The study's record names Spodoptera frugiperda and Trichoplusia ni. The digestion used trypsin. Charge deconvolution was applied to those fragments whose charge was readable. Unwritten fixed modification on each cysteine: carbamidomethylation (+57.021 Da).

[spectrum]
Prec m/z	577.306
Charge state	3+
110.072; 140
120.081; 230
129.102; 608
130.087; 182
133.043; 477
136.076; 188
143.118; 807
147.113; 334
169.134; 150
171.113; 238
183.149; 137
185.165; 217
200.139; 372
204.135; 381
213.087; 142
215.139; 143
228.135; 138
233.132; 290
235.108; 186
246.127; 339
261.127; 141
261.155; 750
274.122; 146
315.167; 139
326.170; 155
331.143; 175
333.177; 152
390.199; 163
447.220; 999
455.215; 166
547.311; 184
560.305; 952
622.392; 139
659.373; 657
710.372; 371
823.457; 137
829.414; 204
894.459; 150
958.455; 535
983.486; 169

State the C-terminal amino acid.
Lysine [K].

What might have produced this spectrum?
M(ox)LDKPIDEIVLGEGGK
Confidence: 99%

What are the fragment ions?
147.113 [y1 +K] | 204.135 [y2 +G] | 261.155 [y3 +G] | 390.199 [y4 +E] | 447.220 [y5 +G] | 560.305 [y6 +L] | 659.373 [y7 +V] | 261.127 [b2 +M(ox)L] | 829.414 [b7] | 958.455 [b8 +E] | 129.102 [y1-H2O] | 130.087 [y1-NH3] | 894.459 [b8-CH4SO] | 233.132 [a2] | 143.118 [int(LG-CO)] | 171.113 [int(LG)] | 326.170 [int(PID)] | 455.215 [int(PIDE)]

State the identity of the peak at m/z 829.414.
m/z 829.414 is assigned as b7, that is, the first 7 residues (MLDKPID), charge 1+.